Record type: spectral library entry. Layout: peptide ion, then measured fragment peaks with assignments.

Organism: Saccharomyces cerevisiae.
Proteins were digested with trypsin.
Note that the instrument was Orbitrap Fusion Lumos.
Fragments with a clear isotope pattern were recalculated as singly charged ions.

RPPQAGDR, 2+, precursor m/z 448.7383
199.11	1	?
209.09	1	?
226.12	1	?
234.14	2	?
237.13	1	b2-NH3
244.13	1	?
244.17	1	?
254.16	1	b2
322.16	3	y6++
331.20	7	?
351.18	1	?
360.03	2	?
361.03	3	?
362.03	6	?
371.16	2	?
375.24	2	?
390.73	1	?
439.73	6	precursor-H2O++
452.25	1	?
468.21	5	?
479.27	2	b4
522.31	1	?
537.32	2	?
546.26	1	y5
565.26	2	?
566.26	2	internal-PPQAGD
593.27	2	?
607.33	1	b6
625.24	2	?
628.31	2	?
643.32	5	y6
650.38	1	?
651.34	1	?
652.35	5	?
701.35	4	?
705.33	3	b7-NH3
722.36	11	b7
740.37	23	y7
798.40	4	?
837.42	5	?
862.36	1	?
879.44	16	?
896.47	100	precursor
1145.51	3	?
1242.56	1	?
Estimated confidence: high, 99%